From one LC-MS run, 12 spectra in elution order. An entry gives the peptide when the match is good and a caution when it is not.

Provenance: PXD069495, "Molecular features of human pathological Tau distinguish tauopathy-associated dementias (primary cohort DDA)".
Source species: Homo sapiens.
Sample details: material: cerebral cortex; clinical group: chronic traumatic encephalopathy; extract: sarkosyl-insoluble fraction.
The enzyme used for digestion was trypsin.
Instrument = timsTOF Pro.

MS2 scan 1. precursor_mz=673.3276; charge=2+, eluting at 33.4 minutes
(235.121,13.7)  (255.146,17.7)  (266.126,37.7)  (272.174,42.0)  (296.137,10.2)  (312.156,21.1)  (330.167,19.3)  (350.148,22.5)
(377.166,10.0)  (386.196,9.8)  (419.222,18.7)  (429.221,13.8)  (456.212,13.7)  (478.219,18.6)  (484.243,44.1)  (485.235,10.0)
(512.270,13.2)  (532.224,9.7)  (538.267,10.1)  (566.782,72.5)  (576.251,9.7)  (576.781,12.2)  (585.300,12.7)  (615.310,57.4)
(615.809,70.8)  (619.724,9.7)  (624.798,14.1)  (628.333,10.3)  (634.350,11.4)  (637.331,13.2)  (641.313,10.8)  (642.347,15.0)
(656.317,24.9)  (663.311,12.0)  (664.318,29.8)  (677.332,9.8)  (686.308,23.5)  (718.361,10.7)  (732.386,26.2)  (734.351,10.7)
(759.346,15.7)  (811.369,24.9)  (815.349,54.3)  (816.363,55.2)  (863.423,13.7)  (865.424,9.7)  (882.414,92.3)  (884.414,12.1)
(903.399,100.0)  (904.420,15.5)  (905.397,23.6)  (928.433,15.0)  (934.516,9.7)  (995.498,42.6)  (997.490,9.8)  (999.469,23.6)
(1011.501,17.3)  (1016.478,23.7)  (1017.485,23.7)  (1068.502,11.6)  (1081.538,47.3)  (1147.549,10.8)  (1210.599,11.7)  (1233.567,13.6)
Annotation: y8 (903.40), y7 (816.36), y4 (484.24), y2 (272.17), precursor-H2O++ (664.32), y9 (1016.48), y9 13C (1017.49), y9-NH3 (999.47), b3-H2O (312.16), b3 (330.17), y2-NH3 (255.15), y6 (759.35), b5-H2O (512.27), y5 (585.30)
Best candidate: ISELSGC[Propionamide]TPDPR
Match confidence: near certain
Modifications: propionamide on C7
Mass error: +4.7 ppm
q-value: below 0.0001
From protein: L-2-hydroxyglutarate dehydrogenase, mitochondrial (L2HGDH, Q9H9P8)
Precursor neutral mass: 1344.641 Da
Another precursor seems to contribute: HQAFMAELASNK (2+), giving b2 (266.13), y4 (419.22), b6 (686.31), y7 (732.39), b7 (815.35), b8 (928.43), y10 (1081.54)

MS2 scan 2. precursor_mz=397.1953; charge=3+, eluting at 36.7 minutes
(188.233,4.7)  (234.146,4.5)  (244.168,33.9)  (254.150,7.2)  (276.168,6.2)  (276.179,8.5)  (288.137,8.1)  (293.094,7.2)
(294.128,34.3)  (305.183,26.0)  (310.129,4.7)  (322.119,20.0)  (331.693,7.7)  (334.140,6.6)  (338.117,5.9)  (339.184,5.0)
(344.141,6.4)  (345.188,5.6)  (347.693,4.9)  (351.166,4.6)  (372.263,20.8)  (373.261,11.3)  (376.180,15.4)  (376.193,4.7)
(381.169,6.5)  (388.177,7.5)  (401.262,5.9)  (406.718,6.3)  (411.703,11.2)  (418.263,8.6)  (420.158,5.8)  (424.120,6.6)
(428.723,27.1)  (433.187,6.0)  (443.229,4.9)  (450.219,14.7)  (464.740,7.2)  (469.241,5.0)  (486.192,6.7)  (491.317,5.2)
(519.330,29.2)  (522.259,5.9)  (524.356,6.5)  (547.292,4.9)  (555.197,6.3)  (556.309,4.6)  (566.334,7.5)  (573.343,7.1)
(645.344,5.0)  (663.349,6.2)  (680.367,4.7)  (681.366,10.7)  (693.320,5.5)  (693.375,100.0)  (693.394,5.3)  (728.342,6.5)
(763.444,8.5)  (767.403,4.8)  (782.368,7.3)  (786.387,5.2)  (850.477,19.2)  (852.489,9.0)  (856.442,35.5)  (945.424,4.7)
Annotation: y5 (693.38), y6 (856.44), y2 (244.17), y4 (519.33), y6++ (428.72), y3 (372.26), internal C[Propionamide]FK (450.22), b3 (334.14)
Best candidate: FDAYC[Propionamide]FKPK
Match confidence: near certain
Modifications: propionamide on C5
Mass error: +0.3 ppm
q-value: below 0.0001
From protein: Versican core protein (VCAN, P13611)
Precursor neutral mass: 1188.564 Da

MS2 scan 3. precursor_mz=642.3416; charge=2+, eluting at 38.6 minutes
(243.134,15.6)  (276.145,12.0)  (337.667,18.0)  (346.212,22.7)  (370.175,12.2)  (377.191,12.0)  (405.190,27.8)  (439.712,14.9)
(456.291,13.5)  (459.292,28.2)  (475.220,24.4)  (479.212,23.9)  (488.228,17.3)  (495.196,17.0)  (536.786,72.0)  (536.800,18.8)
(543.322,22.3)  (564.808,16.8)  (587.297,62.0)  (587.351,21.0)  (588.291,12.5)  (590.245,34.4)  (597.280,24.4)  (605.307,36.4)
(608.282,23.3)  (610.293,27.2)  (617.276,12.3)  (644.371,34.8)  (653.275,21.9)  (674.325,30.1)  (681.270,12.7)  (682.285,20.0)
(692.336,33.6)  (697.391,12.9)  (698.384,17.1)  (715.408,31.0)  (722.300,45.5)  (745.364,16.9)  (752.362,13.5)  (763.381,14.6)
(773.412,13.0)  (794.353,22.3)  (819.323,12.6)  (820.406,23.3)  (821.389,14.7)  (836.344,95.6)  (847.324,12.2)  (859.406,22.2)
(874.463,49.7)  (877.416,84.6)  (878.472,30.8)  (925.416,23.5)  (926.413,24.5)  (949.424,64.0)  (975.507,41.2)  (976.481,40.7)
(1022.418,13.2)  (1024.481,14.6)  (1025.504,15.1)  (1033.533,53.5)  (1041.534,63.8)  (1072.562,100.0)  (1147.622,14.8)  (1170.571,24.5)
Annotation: y9 (1033.53), b6 (610.29), b8 13C (926.41), b8 (925.42), y10-H2O++ (564.81), b9 (1024.48)
Best candidate: HLTSGNWEVIK
Match confidence: very likely
Modifications: none
Mass error: +1.3 ppm
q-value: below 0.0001
From protein: Inactive dipeptidyl peptidase 10 (DPP10, Q8N608)
Precursor neutral mass: 1282.669 Da

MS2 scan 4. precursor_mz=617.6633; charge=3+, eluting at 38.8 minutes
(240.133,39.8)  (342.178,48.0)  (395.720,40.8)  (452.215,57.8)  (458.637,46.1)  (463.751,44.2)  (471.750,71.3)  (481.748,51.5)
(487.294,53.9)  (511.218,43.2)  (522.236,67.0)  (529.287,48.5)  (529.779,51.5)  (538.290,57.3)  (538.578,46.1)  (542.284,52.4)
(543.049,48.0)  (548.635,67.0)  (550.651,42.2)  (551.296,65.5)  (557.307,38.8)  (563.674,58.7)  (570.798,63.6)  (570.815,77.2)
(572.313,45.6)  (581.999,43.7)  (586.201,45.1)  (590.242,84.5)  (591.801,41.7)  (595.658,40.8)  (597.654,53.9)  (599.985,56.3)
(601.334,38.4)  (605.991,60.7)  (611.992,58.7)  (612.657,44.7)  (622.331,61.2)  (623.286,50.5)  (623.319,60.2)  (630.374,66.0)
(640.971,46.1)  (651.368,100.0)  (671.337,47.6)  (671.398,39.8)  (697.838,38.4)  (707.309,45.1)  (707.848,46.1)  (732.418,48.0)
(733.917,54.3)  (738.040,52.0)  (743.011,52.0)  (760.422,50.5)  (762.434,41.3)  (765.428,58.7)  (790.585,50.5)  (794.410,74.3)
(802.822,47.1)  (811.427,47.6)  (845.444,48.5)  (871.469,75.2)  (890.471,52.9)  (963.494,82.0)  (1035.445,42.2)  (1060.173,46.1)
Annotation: b5 (651.37), b7-H2O (871.47), y8 (794.41), y5 (551.30), b10-H2O++ (570.80), y6 (622.33), precursor-NH3+++ (611.99), y4 (452.22), b4 (538.29), y10++ (481.75), b9++ (529.29), y12-H2O++ (591.80)
Best candidate: C[Propionamide]IIHLHTPATAAVSAM[Oxidation]K
Match confidence: very likely
Modifications: propionamide on C1 and oxidation on M16
Mass error: +7.5 ppm
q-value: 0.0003
From protein: Beta-adducin (ADD2, P35612)
Precursor neutral mass: 1849.968 Da

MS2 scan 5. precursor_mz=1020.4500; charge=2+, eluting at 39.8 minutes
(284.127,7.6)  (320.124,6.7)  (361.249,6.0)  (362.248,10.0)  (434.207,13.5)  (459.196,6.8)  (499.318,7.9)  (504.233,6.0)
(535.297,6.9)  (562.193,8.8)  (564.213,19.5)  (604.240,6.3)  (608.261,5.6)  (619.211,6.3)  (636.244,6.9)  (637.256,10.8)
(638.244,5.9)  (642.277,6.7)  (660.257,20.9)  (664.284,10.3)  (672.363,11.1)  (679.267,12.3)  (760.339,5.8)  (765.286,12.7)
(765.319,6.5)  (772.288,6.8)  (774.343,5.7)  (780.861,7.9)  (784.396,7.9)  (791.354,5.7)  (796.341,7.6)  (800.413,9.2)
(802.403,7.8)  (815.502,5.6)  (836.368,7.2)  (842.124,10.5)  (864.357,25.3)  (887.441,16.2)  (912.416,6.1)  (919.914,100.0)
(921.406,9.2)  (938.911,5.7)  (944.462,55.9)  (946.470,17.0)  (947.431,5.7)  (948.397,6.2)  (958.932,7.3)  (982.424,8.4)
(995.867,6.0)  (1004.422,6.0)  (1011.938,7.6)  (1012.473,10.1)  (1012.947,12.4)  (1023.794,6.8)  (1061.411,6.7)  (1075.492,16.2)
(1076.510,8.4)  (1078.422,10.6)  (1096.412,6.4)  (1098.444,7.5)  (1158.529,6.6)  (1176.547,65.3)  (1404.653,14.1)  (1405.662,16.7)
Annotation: y15++ (919.91), y10 (1176.55), y8 (944.46), b7 (864.36), internal PYC[Propionamide]E (564.21), y12 13C (1405.66), y7 (887.44), y9 (1075.49), y12 (1404.65), b6 (765.29), b9-H2O (1078.42), y6 (800.41), precursor-NH3++ (1011.94), b5 (636.24), y10-H2O (1158.53), b5-NH3 (619.21)
Best candidate: SNPYC[Propionamide]EVTMGSQC[Propionamide]HITK
Match confidence: near certain
Modifications: propionamide on C5 and propionamide on C13
Mass error: -2.8 ppm
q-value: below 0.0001
From protein: Intersectin-1 (ITSN1, Q15811)
Precursor neutral mass: 2038.885 Da

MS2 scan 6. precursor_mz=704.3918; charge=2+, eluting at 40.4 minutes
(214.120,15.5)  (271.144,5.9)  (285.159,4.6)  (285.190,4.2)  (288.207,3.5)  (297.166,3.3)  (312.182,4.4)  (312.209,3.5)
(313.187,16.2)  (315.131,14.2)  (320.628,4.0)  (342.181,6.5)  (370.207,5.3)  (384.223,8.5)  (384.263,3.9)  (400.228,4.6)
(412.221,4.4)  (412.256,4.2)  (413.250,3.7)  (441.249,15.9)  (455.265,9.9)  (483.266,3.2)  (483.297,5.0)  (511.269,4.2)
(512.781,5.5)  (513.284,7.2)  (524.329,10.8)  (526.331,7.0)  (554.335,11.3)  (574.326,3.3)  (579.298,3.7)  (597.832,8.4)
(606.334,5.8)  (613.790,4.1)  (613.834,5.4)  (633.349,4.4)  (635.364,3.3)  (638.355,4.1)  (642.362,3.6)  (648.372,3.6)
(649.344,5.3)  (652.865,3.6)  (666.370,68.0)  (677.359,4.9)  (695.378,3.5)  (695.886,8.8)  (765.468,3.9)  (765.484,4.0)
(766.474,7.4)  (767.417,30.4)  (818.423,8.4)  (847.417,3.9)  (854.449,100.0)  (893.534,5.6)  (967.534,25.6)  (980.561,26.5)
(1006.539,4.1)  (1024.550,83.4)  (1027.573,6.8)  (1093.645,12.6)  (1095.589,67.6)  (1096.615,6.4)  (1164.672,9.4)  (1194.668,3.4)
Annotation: y8 (980.56), b3 (315.13), y9 (1093.65), y4 (524.33), y10 (1164.67), precursor-NH3++ (695.89), y7 (893.53), y11-H2O++ (638.36), y6 (765.47), y2 (288.21), precursor-H2O++ (695.38), y10-NH3++ (574.33)
Best candidate: NEAISQQLHVLR
Match confidence: very likely
Modifications: none
Mass error: +4.3 ppm
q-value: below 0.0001
From protein: Ectopic P granules protein 5 homolog (EPG5, Q9HCE0)
Precursor neutral mass: 1406.769 Da

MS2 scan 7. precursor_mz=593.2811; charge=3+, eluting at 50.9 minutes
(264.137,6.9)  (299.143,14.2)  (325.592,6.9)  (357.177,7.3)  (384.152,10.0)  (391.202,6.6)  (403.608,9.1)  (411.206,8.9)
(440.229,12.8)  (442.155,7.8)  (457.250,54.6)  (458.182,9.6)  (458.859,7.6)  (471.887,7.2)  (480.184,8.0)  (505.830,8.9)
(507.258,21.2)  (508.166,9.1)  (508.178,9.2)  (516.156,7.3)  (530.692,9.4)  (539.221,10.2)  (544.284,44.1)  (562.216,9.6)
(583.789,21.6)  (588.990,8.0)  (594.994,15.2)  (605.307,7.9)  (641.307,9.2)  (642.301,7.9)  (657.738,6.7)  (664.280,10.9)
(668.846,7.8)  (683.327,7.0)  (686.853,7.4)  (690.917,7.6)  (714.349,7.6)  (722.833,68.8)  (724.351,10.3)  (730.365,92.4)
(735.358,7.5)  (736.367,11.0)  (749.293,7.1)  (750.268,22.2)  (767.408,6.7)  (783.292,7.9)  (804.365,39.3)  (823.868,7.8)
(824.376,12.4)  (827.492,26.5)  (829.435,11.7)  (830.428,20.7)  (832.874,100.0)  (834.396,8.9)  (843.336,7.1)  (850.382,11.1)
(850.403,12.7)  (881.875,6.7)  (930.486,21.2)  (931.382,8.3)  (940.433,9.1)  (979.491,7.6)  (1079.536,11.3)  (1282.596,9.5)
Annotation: y14++ (832.87), y12++ (722.83), y13++ (804.37), y10++ (583.79), y4 (507.26), y7 (850.40), y14-H2O++ 13C (824.38), y9 (1079.54), y11++ (641.31), y14-H2O++ (823.87)
Best candidate: IGYYDSTKDDLSWSK
Match confidence: near certain
Modifications: none
Mass error: +0.5 ppm
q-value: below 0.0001
From protein: Gamma-aminobutyric acid type B receptor subunit 1 (GABBR1, Q9UBS5)
Precursor neutral mass: 1776.821 Da
Another precursor seems to contribute: NQYDNDVTVWSPQGR (3+), giving y4 (457.25), y5 (544.28), y6 (730.37), b6 (750.27), y7 (829.44)

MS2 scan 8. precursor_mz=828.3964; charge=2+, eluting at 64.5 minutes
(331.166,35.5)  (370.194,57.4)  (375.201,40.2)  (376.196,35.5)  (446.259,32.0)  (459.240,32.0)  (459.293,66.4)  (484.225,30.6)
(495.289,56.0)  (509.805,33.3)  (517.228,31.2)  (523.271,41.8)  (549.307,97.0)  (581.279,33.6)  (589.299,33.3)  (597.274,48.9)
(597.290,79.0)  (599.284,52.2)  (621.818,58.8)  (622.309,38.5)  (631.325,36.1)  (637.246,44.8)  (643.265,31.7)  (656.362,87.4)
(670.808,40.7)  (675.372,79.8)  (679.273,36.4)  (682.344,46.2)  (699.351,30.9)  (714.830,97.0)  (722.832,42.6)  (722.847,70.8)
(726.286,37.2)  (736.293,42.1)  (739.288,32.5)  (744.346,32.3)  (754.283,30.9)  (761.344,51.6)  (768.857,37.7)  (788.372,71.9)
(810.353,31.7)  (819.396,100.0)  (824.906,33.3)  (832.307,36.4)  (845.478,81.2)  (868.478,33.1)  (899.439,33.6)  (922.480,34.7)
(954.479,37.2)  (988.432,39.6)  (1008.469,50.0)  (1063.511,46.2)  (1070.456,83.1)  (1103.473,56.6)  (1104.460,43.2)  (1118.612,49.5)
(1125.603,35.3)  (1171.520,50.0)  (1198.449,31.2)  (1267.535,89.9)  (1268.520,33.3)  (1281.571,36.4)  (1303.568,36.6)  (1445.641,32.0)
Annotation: precursor-H2O++ (819.40), y12++ (714.83), y8 (845.48), y6 (675.37), y4 (459.29), b3 (375.20), y11 (1281.57), b11 (1268.52)
Best candidate: NLFDM[Oxidation]C[Propionamide]GISEAQLK
Match confidence: very likely
Modifications: oxidation on M5 and propionamide on C6
Mass error: +5.3 ppm
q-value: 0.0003
From protein: Actin nucleation-promoting factor WASL (WASL, O00401)
Precursor neutral mass: 1654.778 Da

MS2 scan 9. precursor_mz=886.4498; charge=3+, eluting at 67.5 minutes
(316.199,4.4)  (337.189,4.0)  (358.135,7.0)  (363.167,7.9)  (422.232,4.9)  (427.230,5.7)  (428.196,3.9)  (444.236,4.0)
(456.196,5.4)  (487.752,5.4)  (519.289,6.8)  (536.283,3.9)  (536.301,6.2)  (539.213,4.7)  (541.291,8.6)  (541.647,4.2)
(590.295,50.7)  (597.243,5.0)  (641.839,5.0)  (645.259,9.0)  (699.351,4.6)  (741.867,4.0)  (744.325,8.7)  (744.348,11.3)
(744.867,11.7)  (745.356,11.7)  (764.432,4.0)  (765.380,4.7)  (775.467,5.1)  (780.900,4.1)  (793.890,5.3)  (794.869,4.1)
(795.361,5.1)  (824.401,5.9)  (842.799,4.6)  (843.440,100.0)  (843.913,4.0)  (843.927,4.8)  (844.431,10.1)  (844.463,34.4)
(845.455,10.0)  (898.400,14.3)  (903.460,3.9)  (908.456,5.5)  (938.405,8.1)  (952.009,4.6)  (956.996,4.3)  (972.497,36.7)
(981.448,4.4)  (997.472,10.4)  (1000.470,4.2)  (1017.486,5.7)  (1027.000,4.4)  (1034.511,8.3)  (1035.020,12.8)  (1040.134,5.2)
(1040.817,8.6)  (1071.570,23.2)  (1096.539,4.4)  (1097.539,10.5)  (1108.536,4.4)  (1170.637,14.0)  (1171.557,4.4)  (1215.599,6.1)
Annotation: b8 (843.44), b5 (590.30), y9 (972.50), y10 (1071.57), y11 (1170.64), y19++ 13C (1035.02), y19++ (1034.51), internal AQY (363.17), internal NNE (358.14), y22++ (1215.60), b9 (1017.49), b4 (427.23), y12-NH3++ (641.84), y8++ (422.23), y21-NH3++ (1171.56), b9-NH3 (1000.47), y10++ (536.28), internal PGVC[Propionamide] (428.20)
Best candidate: VQAQYPGVC[Propionamide]INNEVVEPSAEQIAK
Match confidence: very likely
Modifications: propionamide on C9
Mass error: +4.1 ppm
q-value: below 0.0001
From protein: Histamine N-methyltransferase (HNMT, P50135)
Precursor neutral mass: 2656.328 Da

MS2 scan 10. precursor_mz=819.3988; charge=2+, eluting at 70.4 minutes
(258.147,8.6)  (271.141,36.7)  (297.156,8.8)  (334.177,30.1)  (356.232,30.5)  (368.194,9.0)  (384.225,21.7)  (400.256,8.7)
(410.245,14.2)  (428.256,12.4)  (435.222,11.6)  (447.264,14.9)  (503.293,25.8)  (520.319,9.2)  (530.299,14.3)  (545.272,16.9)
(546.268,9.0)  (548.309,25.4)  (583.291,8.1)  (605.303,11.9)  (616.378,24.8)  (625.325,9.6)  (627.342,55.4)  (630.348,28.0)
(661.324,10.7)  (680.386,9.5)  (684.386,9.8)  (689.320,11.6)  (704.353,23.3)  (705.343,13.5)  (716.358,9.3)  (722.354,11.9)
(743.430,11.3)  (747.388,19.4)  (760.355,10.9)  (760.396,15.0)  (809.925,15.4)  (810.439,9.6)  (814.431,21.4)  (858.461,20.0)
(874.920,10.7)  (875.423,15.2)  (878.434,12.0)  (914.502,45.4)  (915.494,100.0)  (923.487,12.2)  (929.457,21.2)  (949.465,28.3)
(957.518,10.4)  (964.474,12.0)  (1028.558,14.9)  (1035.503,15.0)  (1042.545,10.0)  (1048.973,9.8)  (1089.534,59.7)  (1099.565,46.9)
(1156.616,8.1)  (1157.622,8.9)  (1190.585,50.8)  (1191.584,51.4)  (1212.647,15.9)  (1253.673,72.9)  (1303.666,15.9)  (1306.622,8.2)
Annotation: y10 (1191.58), y8 (949.47), y6 (747.39), y7 (878.43), b6 (689.32), b7 (760.36), a6 (661.32), y2-H2O (258.15), y11 (1306.62)
Best candidate: AM[Oxidation]LDELAMETLQEK
Match confidence: very likely
Modifications: oxidation on M2
Mass error: +8.7 ppm
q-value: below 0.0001
From protein: GRIP1-associated protein 1 (GRIPAP1, Q4V328)
Precursor neutral mass: 1636.783 Da
Another precursor seems to contribute: GVNLPGAAVDLPAVSEK (2+), giving b3 (271.14), b4 (384.23), y6 (630.35), y7 (743.43), y8 (858.46), y10 (1028.56), y12 (1156.62), y13 (1253.67)

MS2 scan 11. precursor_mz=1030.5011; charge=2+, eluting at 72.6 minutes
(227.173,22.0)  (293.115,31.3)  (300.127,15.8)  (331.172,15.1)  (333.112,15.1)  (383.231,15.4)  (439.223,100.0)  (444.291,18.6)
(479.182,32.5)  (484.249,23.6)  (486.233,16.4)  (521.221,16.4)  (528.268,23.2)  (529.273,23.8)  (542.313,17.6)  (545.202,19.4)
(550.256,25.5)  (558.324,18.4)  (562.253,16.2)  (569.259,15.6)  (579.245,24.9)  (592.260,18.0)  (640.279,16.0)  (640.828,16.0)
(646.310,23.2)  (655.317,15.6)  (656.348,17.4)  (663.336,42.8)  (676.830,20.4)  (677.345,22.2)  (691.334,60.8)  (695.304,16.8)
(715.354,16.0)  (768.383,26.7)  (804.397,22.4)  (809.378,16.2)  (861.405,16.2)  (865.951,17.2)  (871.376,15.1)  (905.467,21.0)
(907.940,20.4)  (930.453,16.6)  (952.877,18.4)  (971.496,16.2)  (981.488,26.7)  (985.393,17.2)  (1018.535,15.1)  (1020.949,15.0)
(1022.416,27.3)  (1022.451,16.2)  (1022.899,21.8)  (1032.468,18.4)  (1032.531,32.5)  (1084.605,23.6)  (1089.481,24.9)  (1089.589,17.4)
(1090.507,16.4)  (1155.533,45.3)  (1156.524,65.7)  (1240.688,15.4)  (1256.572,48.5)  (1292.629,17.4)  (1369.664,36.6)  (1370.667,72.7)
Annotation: y3 (439.22), b6 (691.33), y10 (1256.57), y9 (1155.53), y5-H2O (663.34), y11 (1369.66), internal EDAY (479.18), y6 (768.38), y8 (981.49), y4-H2O (550.26), b8 (905.47), y11-NH3++ (676.83), y15-NH3++ (907.94), b11 (1292.63), y9-H2O++ (569.26)
Best candidate: VEDAYILTC[Propionamide]NVSLEYEK
Match confidence: very likely
Modifications: propionamide on C9
Mass error: +2.8 ppm
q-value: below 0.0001
From protein: T-complex protein 1 subunit zeta (CCT6A, P40227)
Precursor neutral mass: 2058.988 Da

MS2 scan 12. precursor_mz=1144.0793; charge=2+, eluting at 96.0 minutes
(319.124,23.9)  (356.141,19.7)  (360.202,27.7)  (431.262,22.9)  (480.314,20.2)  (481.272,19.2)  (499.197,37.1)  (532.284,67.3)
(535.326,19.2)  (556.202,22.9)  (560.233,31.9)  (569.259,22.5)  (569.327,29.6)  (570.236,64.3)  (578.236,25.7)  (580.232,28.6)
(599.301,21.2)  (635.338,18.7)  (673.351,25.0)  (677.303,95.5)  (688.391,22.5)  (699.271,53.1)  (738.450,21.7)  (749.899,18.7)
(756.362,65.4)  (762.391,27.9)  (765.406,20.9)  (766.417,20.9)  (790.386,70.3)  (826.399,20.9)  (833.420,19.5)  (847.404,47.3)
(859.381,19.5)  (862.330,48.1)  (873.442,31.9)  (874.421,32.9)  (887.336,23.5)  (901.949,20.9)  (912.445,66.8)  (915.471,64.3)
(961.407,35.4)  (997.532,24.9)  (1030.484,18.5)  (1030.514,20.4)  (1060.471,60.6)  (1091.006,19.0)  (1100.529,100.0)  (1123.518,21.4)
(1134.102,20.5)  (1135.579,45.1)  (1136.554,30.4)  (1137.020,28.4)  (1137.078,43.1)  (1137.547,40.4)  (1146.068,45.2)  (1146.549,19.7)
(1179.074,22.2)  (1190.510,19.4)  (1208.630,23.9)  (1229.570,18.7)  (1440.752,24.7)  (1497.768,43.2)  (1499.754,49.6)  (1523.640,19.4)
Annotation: b6 (677.30), b7 (790.39), y8 (915.47), b8 (847.40), precursor-NH3++ (1135.58), y14 (1497.77), a7 (762.39), b5 (578.24), y13 (1440.75), y9 (1030.48)
Best candidate: ELMM[Oxidation]GVLGPLSIDPNMLNAQK
Match confidence: likely
Could also be: ELM[Oxidation]MGVLGPLSIDPNMLNAQK - long shot
Same sequence; the site is what is uncertain.
From protein: Microtubule-actin cross-linking factor 1, isoforms 1/2/3/4/5 (MACF1, Q9UPN3)
Precursor neutral mass: 2286.144 Da